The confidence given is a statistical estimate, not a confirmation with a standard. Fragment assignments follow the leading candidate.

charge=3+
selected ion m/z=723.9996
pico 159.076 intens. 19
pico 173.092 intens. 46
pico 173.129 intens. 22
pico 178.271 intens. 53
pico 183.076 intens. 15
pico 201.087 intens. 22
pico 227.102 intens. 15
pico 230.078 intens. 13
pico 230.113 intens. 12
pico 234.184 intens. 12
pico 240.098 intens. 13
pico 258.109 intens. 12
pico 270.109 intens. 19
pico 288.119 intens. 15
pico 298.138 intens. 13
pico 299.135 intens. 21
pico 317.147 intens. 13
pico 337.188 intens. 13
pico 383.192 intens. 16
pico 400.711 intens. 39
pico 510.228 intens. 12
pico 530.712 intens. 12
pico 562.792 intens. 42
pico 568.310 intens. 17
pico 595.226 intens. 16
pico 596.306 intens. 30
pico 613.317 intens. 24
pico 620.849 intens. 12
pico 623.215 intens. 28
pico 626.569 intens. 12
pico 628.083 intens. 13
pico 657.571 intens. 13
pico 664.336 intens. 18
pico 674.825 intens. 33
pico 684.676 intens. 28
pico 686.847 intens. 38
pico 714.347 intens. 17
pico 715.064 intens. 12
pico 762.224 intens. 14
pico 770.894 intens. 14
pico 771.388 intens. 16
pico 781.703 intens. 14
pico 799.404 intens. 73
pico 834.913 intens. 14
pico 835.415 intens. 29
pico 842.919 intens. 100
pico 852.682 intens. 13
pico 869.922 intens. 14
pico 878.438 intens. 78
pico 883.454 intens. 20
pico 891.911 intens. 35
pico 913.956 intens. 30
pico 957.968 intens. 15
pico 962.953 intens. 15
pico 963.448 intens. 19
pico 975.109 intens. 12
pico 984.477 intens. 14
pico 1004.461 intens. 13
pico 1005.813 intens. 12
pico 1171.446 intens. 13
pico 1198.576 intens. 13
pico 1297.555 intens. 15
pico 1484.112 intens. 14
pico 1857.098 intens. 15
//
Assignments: none made
ID: no reliable match

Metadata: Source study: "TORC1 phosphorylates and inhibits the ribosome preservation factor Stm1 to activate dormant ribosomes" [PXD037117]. The study covers Saccharomyces cerevisiae and Homo sapiens. The sample: extract: phosphopeptides (Fe(III)-IMAC enrichment). Measurements were performed with Orbitrap Fusion Lumos as the instrument.